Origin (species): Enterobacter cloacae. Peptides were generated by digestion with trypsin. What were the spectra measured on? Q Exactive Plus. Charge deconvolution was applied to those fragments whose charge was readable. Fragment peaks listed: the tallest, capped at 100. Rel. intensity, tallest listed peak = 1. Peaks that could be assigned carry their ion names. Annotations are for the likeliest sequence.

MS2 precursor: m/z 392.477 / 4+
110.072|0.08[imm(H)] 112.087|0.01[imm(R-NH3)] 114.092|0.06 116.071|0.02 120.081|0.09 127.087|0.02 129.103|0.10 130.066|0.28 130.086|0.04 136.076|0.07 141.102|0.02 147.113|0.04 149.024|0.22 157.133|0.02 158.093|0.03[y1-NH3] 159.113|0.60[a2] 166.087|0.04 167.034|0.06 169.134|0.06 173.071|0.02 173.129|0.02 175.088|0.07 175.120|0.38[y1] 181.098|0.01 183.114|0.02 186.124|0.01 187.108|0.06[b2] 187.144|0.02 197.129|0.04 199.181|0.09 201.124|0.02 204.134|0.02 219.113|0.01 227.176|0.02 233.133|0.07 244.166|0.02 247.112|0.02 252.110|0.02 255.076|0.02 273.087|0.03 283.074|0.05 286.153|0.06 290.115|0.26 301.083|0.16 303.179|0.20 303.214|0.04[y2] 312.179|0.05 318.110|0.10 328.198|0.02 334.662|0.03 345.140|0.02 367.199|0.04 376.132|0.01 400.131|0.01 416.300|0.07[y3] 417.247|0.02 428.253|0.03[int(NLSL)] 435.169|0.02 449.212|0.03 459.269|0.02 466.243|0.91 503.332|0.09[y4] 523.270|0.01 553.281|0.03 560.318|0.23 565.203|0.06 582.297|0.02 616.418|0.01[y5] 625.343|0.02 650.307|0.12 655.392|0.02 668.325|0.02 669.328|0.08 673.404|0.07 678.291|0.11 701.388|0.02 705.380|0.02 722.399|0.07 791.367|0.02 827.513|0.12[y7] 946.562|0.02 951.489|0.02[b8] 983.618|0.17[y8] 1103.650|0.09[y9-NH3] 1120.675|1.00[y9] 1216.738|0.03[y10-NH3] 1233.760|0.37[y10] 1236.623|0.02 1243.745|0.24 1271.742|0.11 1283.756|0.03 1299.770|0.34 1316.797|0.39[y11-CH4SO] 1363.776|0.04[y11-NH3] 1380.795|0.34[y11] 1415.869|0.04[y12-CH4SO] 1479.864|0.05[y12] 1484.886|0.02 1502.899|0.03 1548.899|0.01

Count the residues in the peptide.
Its length is 13 residues.

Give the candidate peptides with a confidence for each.
#1 SVM[Oxidation]LHRPNLSLKR 0.99

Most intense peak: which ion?
m/z 1120.675 is assigned as y9, that is, the last 9 residues (HRPNLSLKR), charge 1+.

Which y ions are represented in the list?
y1, y2, y3, y4, y5, y7, y8, y9, y10, y11 and y12.

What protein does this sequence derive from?
Arginine deiminase (arcA_4, A0A377MAR4), residues 15 to 27 (not unique: other genes encoding it, 1).